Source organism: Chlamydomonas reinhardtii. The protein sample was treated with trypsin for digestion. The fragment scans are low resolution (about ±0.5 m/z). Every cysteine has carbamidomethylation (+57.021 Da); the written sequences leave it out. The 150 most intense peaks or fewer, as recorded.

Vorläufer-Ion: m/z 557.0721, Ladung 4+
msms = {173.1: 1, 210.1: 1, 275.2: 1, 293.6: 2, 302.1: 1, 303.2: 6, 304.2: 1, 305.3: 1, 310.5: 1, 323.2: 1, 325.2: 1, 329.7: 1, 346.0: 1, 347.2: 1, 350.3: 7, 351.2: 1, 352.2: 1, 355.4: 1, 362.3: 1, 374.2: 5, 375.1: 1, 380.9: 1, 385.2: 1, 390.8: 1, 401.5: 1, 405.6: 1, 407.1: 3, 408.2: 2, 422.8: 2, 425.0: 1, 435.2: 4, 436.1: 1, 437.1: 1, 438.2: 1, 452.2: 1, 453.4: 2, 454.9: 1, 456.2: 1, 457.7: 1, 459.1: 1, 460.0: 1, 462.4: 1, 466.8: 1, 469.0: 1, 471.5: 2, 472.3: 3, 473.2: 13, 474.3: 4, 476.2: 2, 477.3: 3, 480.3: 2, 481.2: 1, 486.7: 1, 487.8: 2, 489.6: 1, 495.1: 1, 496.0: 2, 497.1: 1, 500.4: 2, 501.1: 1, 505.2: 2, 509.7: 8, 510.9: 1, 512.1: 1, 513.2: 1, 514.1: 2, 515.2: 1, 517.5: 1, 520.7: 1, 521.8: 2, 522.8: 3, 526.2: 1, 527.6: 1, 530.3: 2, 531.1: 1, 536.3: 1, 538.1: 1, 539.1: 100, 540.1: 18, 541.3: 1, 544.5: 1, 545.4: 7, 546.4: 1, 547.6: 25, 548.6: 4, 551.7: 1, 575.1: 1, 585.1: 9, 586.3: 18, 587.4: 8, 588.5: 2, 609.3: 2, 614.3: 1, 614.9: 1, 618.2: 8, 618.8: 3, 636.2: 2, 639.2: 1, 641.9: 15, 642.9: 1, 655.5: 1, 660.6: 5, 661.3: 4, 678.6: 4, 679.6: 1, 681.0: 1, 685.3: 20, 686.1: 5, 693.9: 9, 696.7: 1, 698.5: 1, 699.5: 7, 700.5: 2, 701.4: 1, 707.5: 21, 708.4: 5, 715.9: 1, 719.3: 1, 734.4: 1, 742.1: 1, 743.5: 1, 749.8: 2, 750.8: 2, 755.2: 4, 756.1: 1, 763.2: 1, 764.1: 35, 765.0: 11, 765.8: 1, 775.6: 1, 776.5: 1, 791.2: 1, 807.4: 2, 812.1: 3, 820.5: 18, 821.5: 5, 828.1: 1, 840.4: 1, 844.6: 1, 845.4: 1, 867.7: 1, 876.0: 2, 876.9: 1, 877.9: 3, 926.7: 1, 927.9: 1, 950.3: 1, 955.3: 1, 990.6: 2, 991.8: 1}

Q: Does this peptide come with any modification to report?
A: None to report.

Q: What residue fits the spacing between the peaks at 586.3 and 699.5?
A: gap=113.2; residue=leucine or isoleucine (L/I); residue mass=113.1

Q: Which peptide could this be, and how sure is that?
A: TAFAEQNRPLVEGLILVAGVK
Match confidence: 0.99

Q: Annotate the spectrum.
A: y3 = 303.2 | y7++ = 350.3 | y4 = 374.2 | y4 isotope = 375.1 | y9++ = 435.2 | y5 = 473.2 | y5 isotope = 474.3 | y6 = 586.3 | y6 isotope = 587.4 | y19+++ = 685.3 | y7 = 699.5 | y7 isotope = 700.5 | b13++ = 707.5 | b14++ = 764.1 | b15++ = 820.5

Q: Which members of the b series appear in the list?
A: b13, b14 and b15.

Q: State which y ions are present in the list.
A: y3, y4, y5, y6, y7, y9 and y19.

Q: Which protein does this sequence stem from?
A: Uncharacterized protein (CHLRE_12g546600v5, A8IYA1), residues 118 to 138; the same sequence is also encoded elsewhere (other genes: 1).